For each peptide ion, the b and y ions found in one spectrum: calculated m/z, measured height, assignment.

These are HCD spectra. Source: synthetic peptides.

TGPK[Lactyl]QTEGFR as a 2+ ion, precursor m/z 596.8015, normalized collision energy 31
159.076	10	b2
175.119	43	y1
256.129	3	b3
322.187	5	y2
379.209	11	y3
469.241	3	y7++
508.251	8	y4
517.767	100	y8++
546.278	15	y9++
584.304	3	b5
609.299	23	y5
737.358	30	y6
937.474	7	y7
1034.526	5	y8

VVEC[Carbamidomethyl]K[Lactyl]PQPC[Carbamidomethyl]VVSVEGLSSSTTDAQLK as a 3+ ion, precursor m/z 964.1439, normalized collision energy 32
147.113	100	y1
260.197	6	y2
338.187	7	y6++
388.255	21	y3
459.293	54	y4
488.217	3	b4
574.320	4	y5
604.312	3	y12++
668.833	38	y13++
675.367	3	y6
688.333	18	b5
728.352	12	b12++
776.415	16	y7
785.386	40	b6
842.408	4	b14++
863.447	79	y8
940.967	27	y18++
950.479	86	y9
1037.511	56	y10
1053.523	8	y20++
1150.595	32	y11
1207.616	38	y12
1336.659	29	y13
1455.697	7	b12
1522.760	4	y15
1554.766	21	b13

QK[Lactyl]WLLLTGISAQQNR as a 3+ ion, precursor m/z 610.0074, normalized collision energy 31
175.119	6	y1
273.143	3	y4++
289.162	10	y2
314.676	2	b4++
329.182	7	b2
352.178	5	y6++
408.720	1	y7++
417.220	12	y3
437.230	2	y8++
487.754	1	y9++
506.795	1	b8++
515.261	8	b3
545.279	25	y4
616.316	44	y5
628.345	25	b4
642.372	1	b11++
703.348	100	y6
741.429	32	b5
816.432	15	y7
854.513	11	b6
873.454	31	y8
955.561	1	b7
974.501	23	y9
1012.583	6	b8
1087.585	3	y10

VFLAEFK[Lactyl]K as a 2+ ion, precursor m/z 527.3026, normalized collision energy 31
147.113	28	y1
247.144	97	b2
312.174	15	y4++
347.229	23	y2
404.234	6	y6++
431.265	6	b4
477.768	1	y7++
494.297	37	y3
560.308	6	b5
623.340	31	y4
694.377	100	y5
807.461	75	y6
907.492	7	b7
954.529	41	y7

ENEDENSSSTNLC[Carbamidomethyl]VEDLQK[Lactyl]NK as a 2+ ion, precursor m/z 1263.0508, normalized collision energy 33
244.093	52	b2
261.156	54	y2
461.272	100	y3
702.414	56	y5
817.441	36	y6
946.484	82	y7
1045.552	50	y8

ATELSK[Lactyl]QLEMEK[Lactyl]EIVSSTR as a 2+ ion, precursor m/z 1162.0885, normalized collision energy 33
173.092	28	b2
175.119	69	y1
302.135	37	b3
363.199	24	y3
450.231	84	y4
549.299	55	y5
662.383	42	y6
791.426	37	y7
1120.584	33	y9
1251.625	42	y10
1380.667	100	y11
1493.752	91	y12
1621.810	28	y13

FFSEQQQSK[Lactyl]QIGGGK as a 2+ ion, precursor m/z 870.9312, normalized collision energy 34
147.113	12	y1
204.134	12	y2
261.156	23	y3
295.144	29	b2
318.177	100	y4
382.176	16	b3
431.261	43	y5
511.219	6	b4
559.320	26	y6
639.277	3	b5
759.436	21	y7
767.336	4	b6
846.468	53	y8
895.394	3	b7
974.527	31	y9
982.427	3	b8
1102.585	21	y10
1230.644	10	y11
1359.686	8	y12
1446.718	19	y13

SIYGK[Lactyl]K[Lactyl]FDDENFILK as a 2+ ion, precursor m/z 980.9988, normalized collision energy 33
147.113	64	y1
201.123	25	b2
260.197	100	y2
373.281	60	y3
421.208	8	b4
520.349	33	y4
634.392	46	y5
763.435	52	y6
878.462	80	y7
1340.673	18	y10

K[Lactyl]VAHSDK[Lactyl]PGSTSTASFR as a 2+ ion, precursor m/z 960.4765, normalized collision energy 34
175.119	24	y1
300.192	11	b2
371.229	9	b3
409.219	5	y3
480.257	5	y4
505.749	4	y10++
508.288	12	b4
595.320	5	b5
668.336	4	y6
710.347	21	b6
769.384	4	y7
775.366	20	y14++
810.884	15	y15++
856.416	4	y8
910.463	20	b7
913.437	9	y9
1010.490	100	y10
1210.606	33	y11
1325.633	19	y12
1412.665	50	y13
1549.724	11	y14
1620.761	9	y15

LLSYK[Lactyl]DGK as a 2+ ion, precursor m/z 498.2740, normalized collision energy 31
147.113	8	y1
204.134	12	y2
227.175	25	b2
314.207	3	b3
319.161	18	y3
385.190	2	y6++
441.732	1	y7++
519.277	19	y4
677.387	1	b5
682.341	11	y5
769.373	100	y6
882.457	16	y7

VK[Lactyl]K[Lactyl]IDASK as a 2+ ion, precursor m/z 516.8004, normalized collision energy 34
147.113	22	y1
234.145	21	y2
300.192	27	b2
305.182	23	y3
400.232	1	b6++
420.209	27	y4
467.266	34	y7++
500.308	16	b3
533.293	35	y5
613.392	1	b4
728.419	1	b5
733.409	100	y6
933.525	44	y7